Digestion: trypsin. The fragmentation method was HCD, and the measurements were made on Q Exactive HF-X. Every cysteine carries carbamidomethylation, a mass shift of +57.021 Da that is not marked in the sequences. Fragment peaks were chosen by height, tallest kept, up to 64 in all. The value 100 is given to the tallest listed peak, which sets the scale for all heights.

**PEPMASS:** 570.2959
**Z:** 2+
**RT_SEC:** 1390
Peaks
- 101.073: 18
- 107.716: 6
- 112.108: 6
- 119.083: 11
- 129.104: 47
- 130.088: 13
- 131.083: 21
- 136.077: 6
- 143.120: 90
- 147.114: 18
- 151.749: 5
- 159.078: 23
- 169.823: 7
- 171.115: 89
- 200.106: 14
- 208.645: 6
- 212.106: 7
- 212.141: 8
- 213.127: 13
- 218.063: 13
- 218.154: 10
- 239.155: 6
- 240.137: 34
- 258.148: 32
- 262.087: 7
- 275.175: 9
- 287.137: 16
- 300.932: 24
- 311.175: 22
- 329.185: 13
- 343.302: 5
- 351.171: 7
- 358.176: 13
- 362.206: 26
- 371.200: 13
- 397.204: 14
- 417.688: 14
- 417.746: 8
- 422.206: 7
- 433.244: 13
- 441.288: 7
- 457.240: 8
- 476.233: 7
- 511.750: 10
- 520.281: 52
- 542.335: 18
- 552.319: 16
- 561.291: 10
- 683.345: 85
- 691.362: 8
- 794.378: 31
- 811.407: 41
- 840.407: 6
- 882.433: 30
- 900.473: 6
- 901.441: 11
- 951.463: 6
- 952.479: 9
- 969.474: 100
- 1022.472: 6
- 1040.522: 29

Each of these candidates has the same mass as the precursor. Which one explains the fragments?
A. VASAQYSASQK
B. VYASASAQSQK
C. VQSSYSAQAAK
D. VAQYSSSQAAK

Answer: A
How many b and y ions does each candidate match? 13 for A, 4 for B, 2 for C and 4 for D.

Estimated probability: 0.99
Annotation:
ion	m/z
imm(Q)	101.073
y1-H2O	129.104
y1-NH3	130.088
internal AS-CO	131.083
imm(Y)	136.077
a2	143.120
y1	147.114
internal AS	159.078
b2	171.115
internal AQ	200.106
b3-H2O	240.137
b3	258.148
y2	275.175
internal SAQ	287.137
b4-H2O	311.175
b4	329.185
internal ASAQ	358.176
y3	362.206
y7-H2O++	397.204
y4	433.244
b5	457.240
y9-H2O++	476.233
y10-H2O++	511.750
y5	520.281
precursor-H2O++	561.291
y6	683.345
y7-NH3	794.378
y7	811.407
y8	882.433
y9-H2O	951.463
y9	969.474
y10	1040.522